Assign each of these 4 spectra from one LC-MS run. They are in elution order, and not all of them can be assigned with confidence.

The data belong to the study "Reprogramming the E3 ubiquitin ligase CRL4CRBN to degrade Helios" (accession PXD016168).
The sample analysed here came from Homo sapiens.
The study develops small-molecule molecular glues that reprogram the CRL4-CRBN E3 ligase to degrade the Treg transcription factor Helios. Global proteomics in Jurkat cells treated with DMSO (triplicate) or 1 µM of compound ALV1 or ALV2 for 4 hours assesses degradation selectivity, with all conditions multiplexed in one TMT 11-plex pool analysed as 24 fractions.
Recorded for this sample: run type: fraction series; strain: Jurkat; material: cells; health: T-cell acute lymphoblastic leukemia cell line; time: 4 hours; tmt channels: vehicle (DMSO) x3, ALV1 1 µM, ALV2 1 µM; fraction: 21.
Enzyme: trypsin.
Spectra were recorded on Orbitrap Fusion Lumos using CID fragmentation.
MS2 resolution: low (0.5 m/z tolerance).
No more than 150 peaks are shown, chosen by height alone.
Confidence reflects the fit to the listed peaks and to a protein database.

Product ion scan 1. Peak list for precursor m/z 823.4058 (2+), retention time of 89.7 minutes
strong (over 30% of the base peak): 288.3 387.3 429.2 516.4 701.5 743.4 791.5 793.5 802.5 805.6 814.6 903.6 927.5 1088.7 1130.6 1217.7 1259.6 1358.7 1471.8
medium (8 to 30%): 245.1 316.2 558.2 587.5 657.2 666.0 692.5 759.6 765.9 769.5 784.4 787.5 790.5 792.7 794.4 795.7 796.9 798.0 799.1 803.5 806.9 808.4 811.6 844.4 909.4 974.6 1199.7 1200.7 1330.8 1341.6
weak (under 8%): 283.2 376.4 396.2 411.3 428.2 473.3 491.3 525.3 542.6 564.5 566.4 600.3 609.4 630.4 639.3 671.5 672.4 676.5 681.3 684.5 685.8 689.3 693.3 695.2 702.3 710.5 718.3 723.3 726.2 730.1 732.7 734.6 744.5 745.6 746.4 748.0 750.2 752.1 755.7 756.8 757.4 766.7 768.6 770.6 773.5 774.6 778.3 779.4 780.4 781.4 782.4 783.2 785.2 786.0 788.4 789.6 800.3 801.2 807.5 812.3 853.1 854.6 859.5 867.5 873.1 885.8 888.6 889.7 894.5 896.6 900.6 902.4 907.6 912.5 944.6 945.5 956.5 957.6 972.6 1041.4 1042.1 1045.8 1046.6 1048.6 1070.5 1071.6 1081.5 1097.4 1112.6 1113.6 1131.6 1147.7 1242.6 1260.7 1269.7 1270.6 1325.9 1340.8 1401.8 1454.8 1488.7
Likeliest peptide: no confident match
Measured neutral mass: 1644.797 Da

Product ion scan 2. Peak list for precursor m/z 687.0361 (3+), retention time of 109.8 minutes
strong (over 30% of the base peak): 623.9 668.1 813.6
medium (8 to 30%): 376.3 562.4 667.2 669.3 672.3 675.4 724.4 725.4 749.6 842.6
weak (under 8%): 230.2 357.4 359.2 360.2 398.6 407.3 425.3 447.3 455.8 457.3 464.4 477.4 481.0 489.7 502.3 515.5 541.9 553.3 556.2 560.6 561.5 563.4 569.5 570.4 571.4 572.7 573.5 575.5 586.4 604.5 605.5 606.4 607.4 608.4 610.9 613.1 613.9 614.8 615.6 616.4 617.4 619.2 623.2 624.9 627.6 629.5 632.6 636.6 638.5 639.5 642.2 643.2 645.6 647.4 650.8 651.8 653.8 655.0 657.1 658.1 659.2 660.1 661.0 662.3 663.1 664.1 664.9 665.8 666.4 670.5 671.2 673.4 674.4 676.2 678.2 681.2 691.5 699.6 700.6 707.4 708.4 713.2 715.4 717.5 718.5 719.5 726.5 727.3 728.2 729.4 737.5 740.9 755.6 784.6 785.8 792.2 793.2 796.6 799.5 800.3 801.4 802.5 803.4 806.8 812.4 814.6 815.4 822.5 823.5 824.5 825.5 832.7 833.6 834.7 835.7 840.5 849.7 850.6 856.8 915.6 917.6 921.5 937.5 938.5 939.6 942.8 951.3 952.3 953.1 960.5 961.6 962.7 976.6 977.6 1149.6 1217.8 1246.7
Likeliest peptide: K[TMT6plex]VEINPPDDMEWK[TMT6plex] [0.95]
Formula: C87[13C]8H149N19[15N]2O27S; Intensity explained: 42%; Measured neutral mass: 2058.086 Da; Residues whose order the peaks leave open: K1-E3, P7-D8, M10-E11
Peak assignments: 376.3 (y1), 455.8 (b6^2), 562.4 (y2), 563.4 (y2 13C), 575.5 (y7^2), 586.4 (b3), 623.9 (y8^2), 672.3 (y9-NH3^2 or y9-H2O^2), 699.6 (b4), 700.6 (b4 13C), 737.5 (y10^2), 749.6 (b11^2), 796.6 (b5-NH3), 813.6 (b5), 814.6 (b5 13C), 822.5 (y4), 823.5 (y4 13C), 842.6 (b12^2 or y12-H2O^2), 937.5 (y5), 1149.6 (y7), 1246.7 (y8)

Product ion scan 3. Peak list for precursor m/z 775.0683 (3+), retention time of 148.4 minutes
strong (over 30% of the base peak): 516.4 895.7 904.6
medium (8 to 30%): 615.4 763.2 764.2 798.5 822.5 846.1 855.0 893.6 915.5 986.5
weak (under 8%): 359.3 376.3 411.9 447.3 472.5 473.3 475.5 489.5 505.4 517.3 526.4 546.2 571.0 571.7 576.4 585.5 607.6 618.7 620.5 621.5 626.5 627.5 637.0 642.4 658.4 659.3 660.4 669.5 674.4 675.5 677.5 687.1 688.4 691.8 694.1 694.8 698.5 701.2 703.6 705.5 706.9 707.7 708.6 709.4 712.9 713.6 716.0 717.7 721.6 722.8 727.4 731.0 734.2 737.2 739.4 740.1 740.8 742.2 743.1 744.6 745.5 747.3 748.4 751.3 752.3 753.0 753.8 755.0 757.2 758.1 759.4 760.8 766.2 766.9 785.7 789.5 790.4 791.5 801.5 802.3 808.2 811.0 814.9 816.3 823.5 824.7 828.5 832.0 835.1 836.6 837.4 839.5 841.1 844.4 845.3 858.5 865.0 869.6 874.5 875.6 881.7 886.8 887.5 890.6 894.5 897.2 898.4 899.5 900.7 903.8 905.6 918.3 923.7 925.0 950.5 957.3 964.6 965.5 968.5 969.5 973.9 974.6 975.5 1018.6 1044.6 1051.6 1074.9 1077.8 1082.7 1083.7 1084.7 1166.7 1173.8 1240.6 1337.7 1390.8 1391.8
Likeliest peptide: [TMT6plex]-ATGSYIAGTN[Deamidated]GNSNGLVPMLR [0.75] / [TMT6plex]-ATGSYIAGTNGN[Deamidated]SNGLVPMLR [0.25]
Measured neutral mass: 2322.183 Da
Peak assignments (best match): 516.4 (y4), 517.3 (y4 13C), 615.4 (y5), 709.4 (b5), 712.9 (b13^2), 785.7 (y7), 789.5 (b15-H2O^2), 798.5 (b15^2), 822.5 (b6), 823.5 (b6 13C), 846.1 (b16-H2O^2), 855.0 (b16^2), 893.6 (b7), 894.5 (b7 13C), 895.7 (b17-H2O^2), 904.6 (b17^2), 950.5 (b8), 986.5 (y9), 1051.6 (b9)

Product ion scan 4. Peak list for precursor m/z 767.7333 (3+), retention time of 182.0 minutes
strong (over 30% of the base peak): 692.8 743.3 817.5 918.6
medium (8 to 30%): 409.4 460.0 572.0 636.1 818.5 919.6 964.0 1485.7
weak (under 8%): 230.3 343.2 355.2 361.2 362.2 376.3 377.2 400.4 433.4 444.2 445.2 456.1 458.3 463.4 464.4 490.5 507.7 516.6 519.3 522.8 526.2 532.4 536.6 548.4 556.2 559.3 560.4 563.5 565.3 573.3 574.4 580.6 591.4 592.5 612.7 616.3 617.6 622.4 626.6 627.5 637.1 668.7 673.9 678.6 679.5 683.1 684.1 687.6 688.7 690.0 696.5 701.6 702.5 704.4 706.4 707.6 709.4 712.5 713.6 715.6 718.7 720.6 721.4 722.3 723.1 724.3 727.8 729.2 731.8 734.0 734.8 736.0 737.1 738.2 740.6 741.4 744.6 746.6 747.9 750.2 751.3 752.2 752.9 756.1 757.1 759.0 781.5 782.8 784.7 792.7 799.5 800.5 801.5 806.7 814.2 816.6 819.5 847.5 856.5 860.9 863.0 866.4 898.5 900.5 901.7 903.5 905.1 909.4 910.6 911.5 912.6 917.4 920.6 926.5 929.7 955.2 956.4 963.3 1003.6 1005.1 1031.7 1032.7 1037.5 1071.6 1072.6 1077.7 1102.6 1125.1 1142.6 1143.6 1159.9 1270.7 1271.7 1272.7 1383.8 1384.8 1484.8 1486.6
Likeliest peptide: [TMT6plex]-LTDFGFC[Carbamidomethyl]AQ[Deamidated]ITPEQSK[TMT6plex] [0.30] / other [0.70]
Measured neutral mass: 2300.178 Da
Peak assignments: 376.3 (y1), 377.2 (y1 13C), 409.4 (y5^2), 460.0 (y6^2), 463.4 (y2), 464.4 (y2 13C), 591.4 (y3), 592.5 (y3 13C), 636.1 (b9^2), 692.8 (b10^2), 706.4 (b4), 720.6 (y4), 734.0 (b11-H2O^2), 743.3 (b11^2), 817.5 (y5), 818.5 (y5 13C), 910.6 (b6), 918.6 (y6), 919.6 (y6 13C), 1031.7 (y7), 1032.7 (y7 13C), 1270.7 (b9), 1383.8 (b10), 1484.8 (b11)